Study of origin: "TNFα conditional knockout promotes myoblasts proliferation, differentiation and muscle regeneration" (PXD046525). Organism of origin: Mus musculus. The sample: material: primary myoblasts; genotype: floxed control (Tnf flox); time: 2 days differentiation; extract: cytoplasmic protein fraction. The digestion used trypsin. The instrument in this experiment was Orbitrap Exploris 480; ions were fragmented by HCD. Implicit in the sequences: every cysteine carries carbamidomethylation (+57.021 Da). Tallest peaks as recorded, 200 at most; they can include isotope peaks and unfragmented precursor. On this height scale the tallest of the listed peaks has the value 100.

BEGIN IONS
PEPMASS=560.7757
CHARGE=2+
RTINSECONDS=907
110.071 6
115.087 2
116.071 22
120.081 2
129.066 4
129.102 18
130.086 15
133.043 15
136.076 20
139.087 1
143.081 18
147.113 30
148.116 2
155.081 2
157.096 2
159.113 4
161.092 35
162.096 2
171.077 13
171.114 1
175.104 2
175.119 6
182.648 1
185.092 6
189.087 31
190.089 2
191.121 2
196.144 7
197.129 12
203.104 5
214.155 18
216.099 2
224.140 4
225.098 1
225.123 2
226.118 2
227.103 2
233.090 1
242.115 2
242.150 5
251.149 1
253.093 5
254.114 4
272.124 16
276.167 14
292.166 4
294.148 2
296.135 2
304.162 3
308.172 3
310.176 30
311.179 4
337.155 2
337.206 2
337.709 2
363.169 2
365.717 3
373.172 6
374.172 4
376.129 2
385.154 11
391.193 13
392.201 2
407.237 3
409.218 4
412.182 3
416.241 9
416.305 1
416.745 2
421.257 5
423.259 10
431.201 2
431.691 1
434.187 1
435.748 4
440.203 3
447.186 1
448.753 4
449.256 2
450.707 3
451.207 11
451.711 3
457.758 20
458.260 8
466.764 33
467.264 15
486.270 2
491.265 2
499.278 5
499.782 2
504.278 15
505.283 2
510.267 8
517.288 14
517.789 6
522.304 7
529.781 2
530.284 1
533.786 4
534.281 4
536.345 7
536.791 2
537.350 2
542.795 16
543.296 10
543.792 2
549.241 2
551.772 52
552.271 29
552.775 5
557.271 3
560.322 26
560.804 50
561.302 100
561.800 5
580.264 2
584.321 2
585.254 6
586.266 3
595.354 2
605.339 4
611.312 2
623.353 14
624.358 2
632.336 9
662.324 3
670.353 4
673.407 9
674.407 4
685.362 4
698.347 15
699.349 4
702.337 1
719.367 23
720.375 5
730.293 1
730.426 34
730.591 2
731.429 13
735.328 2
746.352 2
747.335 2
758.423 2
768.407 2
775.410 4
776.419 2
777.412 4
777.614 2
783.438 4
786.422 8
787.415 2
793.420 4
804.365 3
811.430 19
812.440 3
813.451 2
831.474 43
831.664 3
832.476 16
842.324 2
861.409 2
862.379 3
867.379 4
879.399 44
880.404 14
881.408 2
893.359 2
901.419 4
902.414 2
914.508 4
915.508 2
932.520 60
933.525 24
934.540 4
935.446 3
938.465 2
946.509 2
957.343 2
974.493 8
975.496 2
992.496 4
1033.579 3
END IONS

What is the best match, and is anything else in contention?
{"QICSQLSER": "99%"}

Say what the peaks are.
immonium C(cam) = 133.043; y1 = 175.119; a2 = 214.155; b2-H2O = 224.140; b2-NH3 = 225.123; b2 = 242.150; y2 = 304.162; int. CSQ = 376.129; b3-NH3 = 385.154; y3 = 391.193; y7-H2O^2 = 431.201; y7-NH3^2 = 431.691; y7^2 = 440.203; y4-H2O = 486.270; y4 = 504.278; y4 isotope = 505.283; parent-H2O^2 = 551.772; parent-H2O^2 isotope = 552.271; parent-H2O^2 2nd isotope = 552.775; y5 = 632.336; y6-NH3 = 702.337; y6 = 719.367; y6 isotope = 720.375; y7-NH3 = 862.379; y7 = 879.399; y7 isotope = 880.404; y7 2nd isotope = 881.408
Another precursor seems to contribute: STTTGHLIYK, charge 2, m/z 560.80; its peaks: y1 = 147.113; b2 = 189.087; y2 = 310.176; y3 = 423.259; y4 = 536.345; y5 = 673.407; b7 = 698.347; y6 = 730.426; b8 = 811.430; y7 = 831.474; y8 = 932.520; b9 = 974.493